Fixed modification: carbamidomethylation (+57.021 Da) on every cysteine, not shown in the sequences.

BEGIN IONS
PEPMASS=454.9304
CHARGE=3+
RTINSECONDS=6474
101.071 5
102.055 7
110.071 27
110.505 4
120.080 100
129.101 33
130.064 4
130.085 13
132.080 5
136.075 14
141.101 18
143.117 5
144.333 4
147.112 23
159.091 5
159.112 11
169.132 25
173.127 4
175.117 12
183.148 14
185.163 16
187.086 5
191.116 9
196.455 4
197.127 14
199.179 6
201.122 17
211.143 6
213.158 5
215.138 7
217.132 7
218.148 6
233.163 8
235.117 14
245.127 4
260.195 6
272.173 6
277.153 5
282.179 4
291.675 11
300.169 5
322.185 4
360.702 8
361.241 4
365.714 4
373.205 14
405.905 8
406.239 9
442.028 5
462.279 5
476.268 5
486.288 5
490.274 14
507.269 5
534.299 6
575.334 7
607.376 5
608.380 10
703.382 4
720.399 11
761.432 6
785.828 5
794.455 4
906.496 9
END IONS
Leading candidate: FPVISVPHIPEK
Certainty: 50%
Also possible: FPVISVPHLPEK, 50%
Mass alone cannot separate the I and L versions.
Neutral mass: 1361.769 Da
Peak labels (best match):
147.112	y1 +K
373.205	y3 +PE
486.288	y4 +I
720.399	y6 +PH
360.702	y6²⁺
906.496	y8 +SV
405.905	y11³⁺ +PVI
245.127	b2 +FP
129.101	y1-H2O
130.085	y1-NH3
217.132	a2
102.055	E immonium
110.071	H immonium
120.080	F immonium
406.239	y11³⁺ 13C

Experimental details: The sample under study is from Sparus aurata. Sample conditions: material: skin mucus; treatment: repeated net-handling. enzyme=trypsin. Instrument of acquisition: Q Exactive.